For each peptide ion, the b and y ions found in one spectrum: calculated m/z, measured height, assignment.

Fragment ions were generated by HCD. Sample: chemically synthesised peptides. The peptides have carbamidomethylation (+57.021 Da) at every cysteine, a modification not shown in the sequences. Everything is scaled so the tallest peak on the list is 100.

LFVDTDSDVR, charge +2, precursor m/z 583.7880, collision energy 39
175.1190, 18 y1; 261.1598, 27 b2; 274.1874, 100 y2; 389.2143, 2 y3; 476.2463, 23 y4; 591.2733, 6 y5; 692.3210, 31 y6; 807.3479, 39 y7; 906.4163, 39 y8; 1053.4847, 7 y9

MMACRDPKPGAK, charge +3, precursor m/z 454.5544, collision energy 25
147.1128, 3 y1; 263.0883, 4 b2; 299.1896, 100 y6^2+; 372.2242, 25 y4; 383.1457, 1 b6^2+; 500.3191, 2 y5; 514.7689, 1 y9^2+; 550.2875, 25 y10^2+; 597.3719, 7 y6; 608.2752, 2 b11^2+;
615.8077, 22 y11^2+; 765.2841, 67 b6

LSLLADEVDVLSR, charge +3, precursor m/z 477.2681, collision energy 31
175.1190, 3 y1; 201.1234, 14 b2; 237.6554, 4 y4^2+; 262.1510, 3 y2; 314.2074, 16 b3; 375.2350, 77 y3; 427.2915, 9 b4; 474.3035, 53 y4; 498.3286, 3 b5; 589.3304, 100 y5;
613.3555, 8 b6; 688.3988, 10 y6; 742.3981, 6 b7; 817.4414, 3 y7; 932.4683, 4 y8; 1003.5055, 6 y9

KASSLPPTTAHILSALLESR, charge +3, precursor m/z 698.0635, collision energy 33
175.1190, 4 y1; 200.1394, 6 b2; 262.1510, 13 y2; 287.1714, 3 b3; 391.1936, 2 y3; 487.2875, 13 b5; 504.2776, 4 y4; 546.2958, 25 b11^2+; 569.8326, 8 y10^2+; 584.3402, 2 b6;
602.8379, 7 b12^2+; 617.3617, 5 y5; 659.3799, 3 b13^2+; 688.3988, 9 y6; 706.3988, 3 y13^2+; 738.4145, 1 b15^2+; 754.9252, 11 y14^2+; 775.4308, 28 y7; 782.4407, 2 b8; 794.9565, 4 b16^2+;
803.4516, 100 y15^2+; 859.9936, 3 y16^2+; 883.4883, 3 b9; 888.5149, 48 y8; 947.0256, 6 y18^2+; 954.5255, 22 b10; 982.5442, 4 y19^2+; 1001.5990, 22 y9; 1091.5844, 3 b11; 1138.6578, 10 y10;
1209.6949, 3 y11; 1411.7904, 2 y13; 1508.8431, 5 y14; 1605.8959, 4 y15